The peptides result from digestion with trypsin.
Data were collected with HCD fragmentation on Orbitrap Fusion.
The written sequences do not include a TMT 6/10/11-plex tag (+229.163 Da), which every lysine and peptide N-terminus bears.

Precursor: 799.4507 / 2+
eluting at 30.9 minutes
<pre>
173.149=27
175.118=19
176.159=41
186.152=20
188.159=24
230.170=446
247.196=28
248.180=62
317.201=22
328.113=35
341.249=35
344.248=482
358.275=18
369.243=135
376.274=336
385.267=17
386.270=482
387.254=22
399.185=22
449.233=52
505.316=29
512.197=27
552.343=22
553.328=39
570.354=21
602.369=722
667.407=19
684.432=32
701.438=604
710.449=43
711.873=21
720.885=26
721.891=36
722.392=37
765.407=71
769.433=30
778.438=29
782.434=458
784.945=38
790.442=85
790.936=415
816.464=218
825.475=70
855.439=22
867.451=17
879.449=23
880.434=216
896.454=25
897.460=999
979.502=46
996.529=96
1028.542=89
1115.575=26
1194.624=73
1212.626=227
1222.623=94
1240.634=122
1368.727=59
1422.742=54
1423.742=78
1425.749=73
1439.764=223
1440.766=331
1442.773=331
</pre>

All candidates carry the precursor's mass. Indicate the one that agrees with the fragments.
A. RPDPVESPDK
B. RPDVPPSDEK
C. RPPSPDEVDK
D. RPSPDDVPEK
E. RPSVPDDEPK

Result: D, RPSPDDVPEK. The b and y ion matches total 5 for A, 6 for B, 6 for C, 16 for D and 9 for E.

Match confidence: 99%
What each peak is: 230.170 tag ion, 328.113 internal PDD, 358.275 a1, 376.274 y1, 386.270 b1, 449.233 b6(2+), 505.316 y2, 512.197 internal PSPDD, 552.343 b3-H2O, 553.328 b3-NH3, 570.354 b3, 602.369 y3, 667.407 b4, 701.438 y4, 765.407 b5-NH3, 782.434 b5, 790.442 p-H2O(2+), 790.936 p-NH3(2+), 816.464 y5, 879.449 b6-H2O, 880.434 b6-NH3, 897.460 b6, 979.502 b7-NH3, 996.529 b7, 1028.542 y7, 1115.575 y8, 1194.624 y9-H2O, 1212.626 y9, 1222.623 b9